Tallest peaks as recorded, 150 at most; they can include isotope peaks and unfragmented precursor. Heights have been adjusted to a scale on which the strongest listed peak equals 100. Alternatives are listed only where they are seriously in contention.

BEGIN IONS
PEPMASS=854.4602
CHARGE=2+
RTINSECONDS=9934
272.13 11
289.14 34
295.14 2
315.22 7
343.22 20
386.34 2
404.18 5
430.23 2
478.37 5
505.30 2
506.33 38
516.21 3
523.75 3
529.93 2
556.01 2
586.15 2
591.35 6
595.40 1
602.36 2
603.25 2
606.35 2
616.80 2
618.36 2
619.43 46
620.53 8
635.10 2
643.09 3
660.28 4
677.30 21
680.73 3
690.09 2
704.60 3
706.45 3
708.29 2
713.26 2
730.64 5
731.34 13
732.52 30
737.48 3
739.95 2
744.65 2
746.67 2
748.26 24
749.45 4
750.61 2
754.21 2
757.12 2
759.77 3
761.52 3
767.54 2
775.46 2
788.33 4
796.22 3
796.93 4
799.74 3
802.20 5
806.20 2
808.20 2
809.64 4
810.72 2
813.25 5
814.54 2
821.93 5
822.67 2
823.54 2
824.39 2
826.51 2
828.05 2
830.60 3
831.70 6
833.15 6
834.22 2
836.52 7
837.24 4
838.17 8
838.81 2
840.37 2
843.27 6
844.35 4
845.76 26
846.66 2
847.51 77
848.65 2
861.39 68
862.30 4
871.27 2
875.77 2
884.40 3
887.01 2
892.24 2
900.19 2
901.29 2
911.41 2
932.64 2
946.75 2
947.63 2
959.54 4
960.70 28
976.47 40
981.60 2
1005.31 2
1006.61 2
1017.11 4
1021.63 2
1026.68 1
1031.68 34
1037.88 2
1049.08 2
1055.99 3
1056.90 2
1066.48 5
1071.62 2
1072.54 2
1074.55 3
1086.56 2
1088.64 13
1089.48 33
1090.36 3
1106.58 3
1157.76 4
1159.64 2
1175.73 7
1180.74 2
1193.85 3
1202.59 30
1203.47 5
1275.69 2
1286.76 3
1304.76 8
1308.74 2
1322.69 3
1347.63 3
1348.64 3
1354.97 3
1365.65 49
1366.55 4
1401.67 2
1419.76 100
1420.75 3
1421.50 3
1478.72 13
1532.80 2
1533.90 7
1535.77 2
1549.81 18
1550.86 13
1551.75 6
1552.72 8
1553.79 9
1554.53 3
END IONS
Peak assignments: 289.14: y2, 404.18: y3, 677.30: y6, 748.26: y7, 861.39: y8, 976.47: y9, 1089.48: y10, 1202.59: y11, 1365.65: y12, 343.22: b1, 506.33: b2, 619.43: b3, 732.52: b4, 847.51: b5, 960.70: b6, 1031.68: b7, 1088.64: b8, 1175.73: b9, 1304.76: b10, 1419.76: b11, 1533.90: b12, 272.13: y2-17, 516.21: y4-17, 660.28: y6-17, 731.34: y7-17, 1347.63: y12-18, 1348.64: y12-17, 1157.76: b9-18, 1286.76: b10-18, 1401.67: b11-18, 315.22: a1, 478.37: a2, 591.35: a3, 932.64: a6, 845.76: prec-18^2, 620.53: b3 13C, 749.45: y7 13C, 848.65: b5 13C, 862.30: y8 13C, 1090.36: y10 13C, 1203.47: y11 13C, 1366.55: y12 13C, 1420.75: b11 13C
Interpretation: [+229.1629]-LYLIDLAGSEDNR - 99%
Mods: a TMT 6/10/11-plex tag on the N-terminus | Monoisotopic mass: 1706.9042 Da | Error: +1.0 ppm | Explained intensity: 72% | Backbone bonds with an ion: 12 of 12 | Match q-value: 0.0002 | Species: Homo sapiens

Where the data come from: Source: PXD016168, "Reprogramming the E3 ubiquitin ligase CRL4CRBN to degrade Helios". Sample: Homo sapiens. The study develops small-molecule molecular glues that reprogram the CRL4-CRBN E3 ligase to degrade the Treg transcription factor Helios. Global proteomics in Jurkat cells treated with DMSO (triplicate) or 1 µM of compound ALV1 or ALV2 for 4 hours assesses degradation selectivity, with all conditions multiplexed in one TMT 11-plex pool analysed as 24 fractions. Recorded for this sample: run type: fraction series; strain: Jurkat; material: cells; health: T-cell acute lymphoblastic leukemia cell line; time: 4 hours; tmt channels: vehicle (DMSO) x3, ALV1 1 µM, ALV2 1 µM; fraction: 7. The proteins underwent trypsin digestion. The instrument was Orbitrap Fusion Lumos, and the fragmentation method was CID. Expect fragment mass errors of up to 0.5 m/z.